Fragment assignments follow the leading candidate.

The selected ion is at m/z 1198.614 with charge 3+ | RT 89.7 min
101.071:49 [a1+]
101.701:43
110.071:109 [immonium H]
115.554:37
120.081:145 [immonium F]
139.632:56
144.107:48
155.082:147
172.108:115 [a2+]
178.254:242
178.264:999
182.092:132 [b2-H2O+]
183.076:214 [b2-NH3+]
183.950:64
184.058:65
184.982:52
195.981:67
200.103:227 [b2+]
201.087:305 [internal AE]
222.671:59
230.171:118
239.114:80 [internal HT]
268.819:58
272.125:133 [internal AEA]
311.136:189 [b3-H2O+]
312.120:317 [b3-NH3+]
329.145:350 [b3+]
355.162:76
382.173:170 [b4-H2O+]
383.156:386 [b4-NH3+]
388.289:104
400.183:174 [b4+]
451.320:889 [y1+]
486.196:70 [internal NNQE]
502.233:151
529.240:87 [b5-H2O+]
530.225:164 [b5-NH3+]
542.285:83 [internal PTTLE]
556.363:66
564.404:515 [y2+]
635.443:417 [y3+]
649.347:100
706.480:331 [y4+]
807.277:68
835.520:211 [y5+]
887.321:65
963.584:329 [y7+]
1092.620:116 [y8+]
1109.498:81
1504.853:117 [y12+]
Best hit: QAEAFLNNQEYVLAHTEMPTTLEGAEAAIK(tmtpro)
Posterior probability: 90%
Calculated mass: 3592.8044 Da
Matched intensity: 70%
Cleavages seen: 11 of 29
From protein: Spectrin beta chain, non-erythrocytic 1 (Sptbn1, Q62261)
Neutral mass: 3592.820 Da
Stretches of unproven order: Q1-A2, F5-M18, P19-L22, G24-A25

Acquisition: The biological source of the sample is Mus musculus. Conditions of this sample: material: heart. The digest was prepared with trypsin. Fragmentation: HCD; instrument: Orbitrap Fusion Lumos.